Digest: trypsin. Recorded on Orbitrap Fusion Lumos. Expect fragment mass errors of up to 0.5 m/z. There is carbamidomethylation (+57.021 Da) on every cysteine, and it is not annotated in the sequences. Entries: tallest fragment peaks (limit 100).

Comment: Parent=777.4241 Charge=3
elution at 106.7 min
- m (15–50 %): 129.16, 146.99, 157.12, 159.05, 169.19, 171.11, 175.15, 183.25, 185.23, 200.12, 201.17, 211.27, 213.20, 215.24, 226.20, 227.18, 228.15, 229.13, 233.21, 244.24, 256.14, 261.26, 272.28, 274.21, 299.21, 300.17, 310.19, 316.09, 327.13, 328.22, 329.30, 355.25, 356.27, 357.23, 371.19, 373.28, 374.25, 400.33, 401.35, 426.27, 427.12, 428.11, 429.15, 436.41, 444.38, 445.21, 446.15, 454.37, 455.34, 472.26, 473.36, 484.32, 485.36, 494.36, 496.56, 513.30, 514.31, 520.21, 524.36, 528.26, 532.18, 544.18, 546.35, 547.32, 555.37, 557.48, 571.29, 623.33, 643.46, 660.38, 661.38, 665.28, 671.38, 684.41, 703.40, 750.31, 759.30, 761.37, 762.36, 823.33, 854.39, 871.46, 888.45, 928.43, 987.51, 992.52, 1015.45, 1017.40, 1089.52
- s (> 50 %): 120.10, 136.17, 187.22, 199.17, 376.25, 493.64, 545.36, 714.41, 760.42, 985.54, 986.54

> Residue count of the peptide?
23 amino acid residues.

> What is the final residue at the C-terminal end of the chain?
Lysine, i.e. K.

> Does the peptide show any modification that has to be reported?
No, nothing to report.

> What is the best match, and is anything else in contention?
EGSVVGAAEALFLTPQTITGQIK
Certainty: secure, 99%

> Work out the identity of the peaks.
146.99: y1 +K, 445.21: y4 +GQI, 546.35: y5 +T, 760.42: y7 +TI, 888.45: y8 +Q, 985.54: y9 +P, 472.26: b5, 671.38: b8 +GAA, 371.19: y3-NH3, 528.26: y5-H2O, 159.05: a2, 871.46: b10 or y8-NH3, 120.10: imm F, 761.37: y7 isotope

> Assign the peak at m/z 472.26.
The signal at m/z 472.26 is annotated b5: the first 5 residues (EGSVV), charge 1+.

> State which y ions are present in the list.
y1, y4, y5, y7, y8 and y9.

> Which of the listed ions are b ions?
b5 and b8.